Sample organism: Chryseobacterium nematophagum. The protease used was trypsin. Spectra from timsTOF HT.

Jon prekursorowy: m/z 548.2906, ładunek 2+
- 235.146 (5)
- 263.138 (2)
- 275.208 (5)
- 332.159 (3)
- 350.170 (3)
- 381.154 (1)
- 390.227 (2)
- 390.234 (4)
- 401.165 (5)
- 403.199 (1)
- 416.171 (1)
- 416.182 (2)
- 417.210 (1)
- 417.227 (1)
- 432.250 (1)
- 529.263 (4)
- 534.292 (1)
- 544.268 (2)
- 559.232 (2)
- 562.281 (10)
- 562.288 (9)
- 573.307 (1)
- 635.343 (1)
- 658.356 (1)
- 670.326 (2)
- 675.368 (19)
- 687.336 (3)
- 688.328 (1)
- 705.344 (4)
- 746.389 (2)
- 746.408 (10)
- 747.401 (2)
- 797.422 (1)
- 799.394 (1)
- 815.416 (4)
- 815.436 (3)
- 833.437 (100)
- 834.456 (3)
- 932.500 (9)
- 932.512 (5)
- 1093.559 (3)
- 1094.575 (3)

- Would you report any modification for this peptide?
  Negative.

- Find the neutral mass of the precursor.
  1094.567 Da, the result of (m/z minus 1.00728) times 2.

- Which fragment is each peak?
  y8 (833.437) | y6 (675.368) | y5 (562.281) | y7 (746.408) | y9 (932.500) | int LGDD (401.165) | y2 (275.208) | a2 (235.146) | y8-H2O (815.416) | y3 (390.234) | b3-H2O (332.159) | b3 (350.170) | y5-H2O (544.268) | b2 (263.138) | b5 (534.292) | b4-H2O (403.199) | b7-H2O (688.328) | b6-H2O (573.307) | y8^2 (417.227)

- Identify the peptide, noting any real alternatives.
  1. YVSALGDDKK (99%)

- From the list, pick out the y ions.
  y2, y3, y5, y6, y7, y8 and y9.

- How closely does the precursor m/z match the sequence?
  The calculated m/z is 548.2877, so the error is +5.3 ppm.

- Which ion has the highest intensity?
  Ion: y8. m/z: 833.437. Corresponds to the last 8 residues (SALGDDKK), charge 1+.

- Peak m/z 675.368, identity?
  The ion at m/z 675.368 is y6, corresponding to the last 6 residues (LGDDKK), charge 1+.